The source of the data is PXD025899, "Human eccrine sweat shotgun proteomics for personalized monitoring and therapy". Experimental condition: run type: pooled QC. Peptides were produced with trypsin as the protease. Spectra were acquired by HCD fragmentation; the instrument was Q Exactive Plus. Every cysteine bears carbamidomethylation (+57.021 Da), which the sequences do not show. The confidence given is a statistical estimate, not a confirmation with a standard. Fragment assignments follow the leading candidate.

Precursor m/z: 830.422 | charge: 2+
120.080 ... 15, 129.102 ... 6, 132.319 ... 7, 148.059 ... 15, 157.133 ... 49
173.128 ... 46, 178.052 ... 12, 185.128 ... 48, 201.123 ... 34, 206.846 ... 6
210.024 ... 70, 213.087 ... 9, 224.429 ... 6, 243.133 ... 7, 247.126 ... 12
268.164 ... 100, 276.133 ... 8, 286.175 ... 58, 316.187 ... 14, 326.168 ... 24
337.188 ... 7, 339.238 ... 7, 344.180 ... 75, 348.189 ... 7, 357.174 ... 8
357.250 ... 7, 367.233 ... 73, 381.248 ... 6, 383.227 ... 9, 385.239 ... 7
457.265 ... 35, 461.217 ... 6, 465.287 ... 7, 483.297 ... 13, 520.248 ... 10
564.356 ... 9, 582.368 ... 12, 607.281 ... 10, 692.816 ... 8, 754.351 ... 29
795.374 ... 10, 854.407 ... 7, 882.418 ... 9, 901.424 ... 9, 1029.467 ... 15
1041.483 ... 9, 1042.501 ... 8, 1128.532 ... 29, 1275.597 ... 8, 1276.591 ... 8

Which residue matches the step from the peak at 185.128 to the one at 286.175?
That is a gap of 101.047, so it matches threonine (T) (residue mass 101.048).

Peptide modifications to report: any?
No reportable modification.

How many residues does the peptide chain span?
Peptide length = 15 residues.

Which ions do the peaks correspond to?
b3-H2O: 268.16
b4-H2O: 367.23
b3: 286.18
a2: 157.13
b2: 185.13
TV-CO internal: 173.13
TV internal: 201.12
y10: 1128.53
y1: 148.06
imm(F): 120.08
y2: 247.13
PDGHL internal: 520.25
y9: 1041.48
PD internal: 213.09
y11 iso1: 1276.59
y3-H2O: 357.17
FQ internal: 276.13
y11: 1275.60
a4: 357.25
TVF internal: 348.19
b4: 385.24

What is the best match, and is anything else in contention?
AITVFSPDGHLFQVE
P(correct): 99%

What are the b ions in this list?
b2, b3 and b4.

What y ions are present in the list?
y1, y2, y9, y10 and y11.

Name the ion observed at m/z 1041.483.
The peak at m/z 1041.483 is y9: the last 9 residues (PDGHLFQVE), charge 1+.